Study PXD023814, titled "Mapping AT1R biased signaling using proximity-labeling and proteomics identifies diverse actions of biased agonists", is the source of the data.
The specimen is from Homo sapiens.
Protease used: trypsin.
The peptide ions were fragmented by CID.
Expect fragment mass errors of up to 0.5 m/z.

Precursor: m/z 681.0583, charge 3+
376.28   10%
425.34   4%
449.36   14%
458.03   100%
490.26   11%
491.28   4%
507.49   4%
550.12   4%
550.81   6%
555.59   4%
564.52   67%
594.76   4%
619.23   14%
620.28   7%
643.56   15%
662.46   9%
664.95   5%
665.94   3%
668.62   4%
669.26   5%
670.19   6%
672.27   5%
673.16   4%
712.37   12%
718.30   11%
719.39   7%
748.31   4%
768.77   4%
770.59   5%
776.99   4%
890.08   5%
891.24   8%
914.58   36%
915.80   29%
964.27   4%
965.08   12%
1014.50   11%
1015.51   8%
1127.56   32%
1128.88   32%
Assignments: 376.28: y1; 458.03: y6^2+; 490.26: y2; 491.28: y2 isotope; 564.52: b8^2+; 619.23: y3; 620.28: y3 isotope; 662.46: b10^2+; 670.19: b4; 712.37: b11^2+; 718.30: y4; 914.58: y6; 1014.50: b7; 1015.51: b7 isotope; 1127.56: b8
Candidate: [TMT6plex]-ILDVN[Deamidated]DNIPVVENK[TMT6plex]
Est. probability: 0.50
Other candidates: [TMT6plex]-ILDVNDN[Deamidated]IPVVENK[TMT6plex] - 0.45
Protein's organism: Homo sapiens